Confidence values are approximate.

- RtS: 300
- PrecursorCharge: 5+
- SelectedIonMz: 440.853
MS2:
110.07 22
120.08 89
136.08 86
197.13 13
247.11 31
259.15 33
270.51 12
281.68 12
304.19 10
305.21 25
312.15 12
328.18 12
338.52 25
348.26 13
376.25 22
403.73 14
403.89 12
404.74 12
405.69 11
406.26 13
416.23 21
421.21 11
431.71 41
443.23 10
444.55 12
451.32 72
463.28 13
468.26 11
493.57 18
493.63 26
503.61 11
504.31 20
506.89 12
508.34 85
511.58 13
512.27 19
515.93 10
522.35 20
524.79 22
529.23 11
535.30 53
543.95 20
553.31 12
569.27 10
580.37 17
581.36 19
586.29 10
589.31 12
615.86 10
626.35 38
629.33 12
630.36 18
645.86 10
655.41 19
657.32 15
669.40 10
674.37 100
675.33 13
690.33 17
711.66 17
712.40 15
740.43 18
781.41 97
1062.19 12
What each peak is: 110.07 immonium H, 305.21 tag ion, 403.73 b4 2+, 451.32 y1, 468.26 b5 2+, 508.34 y2, 524.79 b6 2+, 589.31 b7 2+, 645.86 b8 2+, 669.40 b3, 674.37 b9 2+
Interpretation: (+304.21)-NLHHELELGVVM(+15.99)GK(+304.21), almost certain
Modified residues: a TMTpro tag on the N-terminus, oxidation on M12 and a TMTpro tag on K14; Theoretical neutral mass: 2199.2331 Da; Intensity explained: 25%; Backbone bonds with an ion: 9 of 13; Organism: Homo sapiens; Residues the ladder does not order: N1-H3, V10-M12

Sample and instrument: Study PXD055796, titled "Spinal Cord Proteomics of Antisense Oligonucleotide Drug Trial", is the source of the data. The sample was prepared from Homo sapiens. Experimental condition: run type: fraction series; material: spinal cord tissue; extract: high-pH reversed-phase peptide fraction; fraction: 87. Digestion was done with trypsin. Note that the data were acquired on Orbitrap Astral with HCD fragmentation.